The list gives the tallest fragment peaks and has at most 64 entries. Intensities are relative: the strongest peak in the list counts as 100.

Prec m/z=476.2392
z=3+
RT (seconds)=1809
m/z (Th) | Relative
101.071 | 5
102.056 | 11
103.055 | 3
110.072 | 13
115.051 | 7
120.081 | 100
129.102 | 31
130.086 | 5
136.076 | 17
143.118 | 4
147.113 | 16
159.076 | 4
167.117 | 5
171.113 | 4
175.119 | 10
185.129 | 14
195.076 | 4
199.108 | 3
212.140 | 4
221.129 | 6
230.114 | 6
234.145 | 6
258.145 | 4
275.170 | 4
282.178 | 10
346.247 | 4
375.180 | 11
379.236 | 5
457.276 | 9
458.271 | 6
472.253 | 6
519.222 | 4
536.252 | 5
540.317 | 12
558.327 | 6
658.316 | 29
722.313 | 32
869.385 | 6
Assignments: 147.113 y1, 275.170 y2, 536.252 y4, 722.313 y6, 869.385 y7, 457.276 b4, 558.327 b5, 129.102 y1-H2O, 130.086 y1-NH3, 258.145 y2-NH3, 472.253 y4-CH4SO, 519.222 y4-NH3, 658.316 y6-CH4SO, 540.317 b5-H2O, 230.114 internal TQ, 101.071 Q immonium, 102.056 E immonium, 120.081 F immonium
Suggested sequence: KVTQTFGENM(ox)QK
Confidence: 99%
Theoretical neutral mass: 1425.6922 Da
Matched intensity: 68%
Bond coverage: 6 of 11
Measured neutral mass: 1425.696 Da
Termini: one end was not made by the enzyme
Order not fixed by the main ion series: K1-Q4, G7-E8, N9-M10

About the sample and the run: The protease used was trypsin. The mass spectrometer used for acquisition was Q Exactive Plus.